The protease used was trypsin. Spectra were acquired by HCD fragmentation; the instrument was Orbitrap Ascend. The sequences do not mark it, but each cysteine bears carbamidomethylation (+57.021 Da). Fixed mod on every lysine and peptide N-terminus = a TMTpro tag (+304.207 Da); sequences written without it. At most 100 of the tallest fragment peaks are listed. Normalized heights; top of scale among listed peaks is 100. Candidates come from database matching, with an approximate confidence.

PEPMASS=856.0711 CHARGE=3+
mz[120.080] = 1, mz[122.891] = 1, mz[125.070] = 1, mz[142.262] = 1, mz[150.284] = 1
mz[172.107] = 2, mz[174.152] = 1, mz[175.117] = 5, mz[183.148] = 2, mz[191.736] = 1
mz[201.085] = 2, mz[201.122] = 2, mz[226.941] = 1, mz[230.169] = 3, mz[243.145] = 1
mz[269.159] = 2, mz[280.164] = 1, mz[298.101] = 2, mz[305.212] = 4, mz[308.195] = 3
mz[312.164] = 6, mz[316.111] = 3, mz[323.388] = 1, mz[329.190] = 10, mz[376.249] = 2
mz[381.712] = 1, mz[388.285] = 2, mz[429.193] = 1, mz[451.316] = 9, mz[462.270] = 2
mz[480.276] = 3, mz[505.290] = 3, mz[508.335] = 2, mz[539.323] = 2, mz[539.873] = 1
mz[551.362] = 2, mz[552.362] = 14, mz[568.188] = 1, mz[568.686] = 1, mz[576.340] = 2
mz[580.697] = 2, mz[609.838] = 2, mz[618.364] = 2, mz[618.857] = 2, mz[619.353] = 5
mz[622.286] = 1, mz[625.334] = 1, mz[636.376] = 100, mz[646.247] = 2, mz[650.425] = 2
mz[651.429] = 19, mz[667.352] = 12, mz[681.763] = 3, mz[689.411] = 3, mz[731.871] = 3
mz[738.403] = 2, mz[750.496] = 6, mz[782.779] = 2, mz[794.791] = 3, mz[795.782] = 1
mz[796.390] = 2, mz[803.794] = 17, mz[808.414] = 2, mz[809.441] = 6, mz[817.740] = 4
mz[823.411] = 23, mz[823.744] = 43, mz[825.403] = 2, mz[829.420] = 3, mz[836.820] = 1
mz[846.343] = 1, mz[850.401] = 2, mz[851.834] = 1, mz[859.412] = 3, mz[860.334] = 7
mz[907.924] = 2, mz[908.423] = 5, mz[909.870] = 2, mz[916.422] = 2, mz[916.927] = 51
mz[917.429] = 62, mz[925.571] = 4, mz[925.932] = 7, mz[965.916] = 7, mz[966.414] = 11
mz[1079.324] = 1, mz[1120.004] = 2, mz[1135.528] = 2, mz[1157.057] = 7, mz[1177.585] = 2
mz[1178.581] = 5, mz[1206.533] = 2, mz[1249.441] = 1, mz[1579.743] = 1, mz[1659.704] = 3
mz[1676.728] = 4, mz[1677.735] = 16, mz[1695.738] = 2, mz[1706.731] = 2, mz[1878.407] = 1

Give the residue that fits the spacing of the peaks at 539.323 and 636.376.
Peak-to-peak difference 97.053; matches proline (P), residue mass 97.053.

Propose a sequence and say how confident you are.
AEALMRELDEEGS[+79.9663]DPPLPGR
How sure: 0.99

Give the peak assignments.
ion	m/z
y1	175.117
int. EA	201.085
int. EEG-H2O	298.101
whole tag	305.212
int. PPL	308.195
y3-NH3	312.164
int. EEG	316.111
y3	329.190
b1	376.249
int. PPLPG	462.270
b2	505.290
y5	539.323
b8++	609.838
y6-NH3	619.353
y6	636.376
b9++	667.352
b4	689.411
b10++	731.871
b11++	796.390
parent-H3PO4+++	823.411
parent-H3PO4+++ isotope	823.744
parent-NH3+++	850.401
b13-H3PO4++	859.412
b14-H3PO4++	916.927
b14-H3PO4++ isotope	917.429
b14++	965.916
b14++ isotope	966.414
y11-H3PO4	1135.528

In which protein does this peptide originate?
Protein cholesin (CHLSN, Q9BRJ6, Homo sapiens), residues 163 to 182.

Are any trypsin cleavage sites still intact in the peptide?
1, on the C-terminal side of R6.

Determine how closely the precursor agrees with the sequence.
Calculated m/z: 856.0775; error: -7.5 ppm.

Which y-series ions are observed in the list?
y1, y3, y5 and y6.